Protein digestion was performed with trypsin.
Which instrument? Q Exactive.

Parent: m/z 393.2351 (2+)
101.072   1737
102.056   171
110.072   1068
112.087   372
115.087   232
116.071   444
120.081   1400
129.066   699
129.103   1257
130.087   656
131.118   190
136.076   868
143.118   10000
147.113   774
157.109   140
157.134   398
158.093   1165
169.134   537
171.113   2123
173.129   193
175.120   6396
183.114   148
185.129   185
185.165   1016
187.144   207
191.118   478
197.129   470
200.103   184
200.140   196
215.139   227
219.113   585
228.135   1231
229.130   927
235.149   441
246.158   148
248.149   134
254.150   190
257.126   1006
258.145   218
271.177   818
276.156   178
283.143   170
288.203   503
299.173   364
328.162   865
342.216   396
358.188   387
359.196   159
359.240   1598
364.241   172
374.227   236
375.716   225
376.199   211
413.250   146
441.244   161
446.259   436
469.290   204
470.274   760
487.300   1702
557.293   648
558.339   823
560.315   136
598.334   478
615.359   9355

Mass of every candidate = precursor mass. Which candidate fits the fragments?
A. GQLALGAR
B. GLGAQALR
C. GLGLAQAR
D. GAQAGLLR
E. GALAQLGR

B, i.e. GLGAQALR. Match counts for b and y ions: 4 for A, 9 for B, 6 for C, 5 for D and 3 for E.

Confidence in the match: 99%
What each peak is: 101.072 -> imm. Q, 112.087 -> imm. R-NH3, 129.066 -> internal GA, 143.118 -> a2, 157.109 -> y1-H2O, 157.134 -> internal AL-CO, 158.093 -> y1-NH3, 171.113 -> b2, 175.120 -> y1, 185.129 -> internal AL, 200.103 -> internal AQ, 200.140 -> a3, 228.135 -> b3, 257.126 -> internal GAQ, 271.177 -> y2-NH3, 288.203 -> y2, 299.173 -> b4, 328.162 -> internal GAQA, 342.216 -> y3-NH3, 359.240 -> y3, 469.290 -> y4-H2O, 470.274 -> y4-NH3, 487.300 -> y4, 558.339 -> y5, 598.334 -> y6-NH3, 615.359 -> y6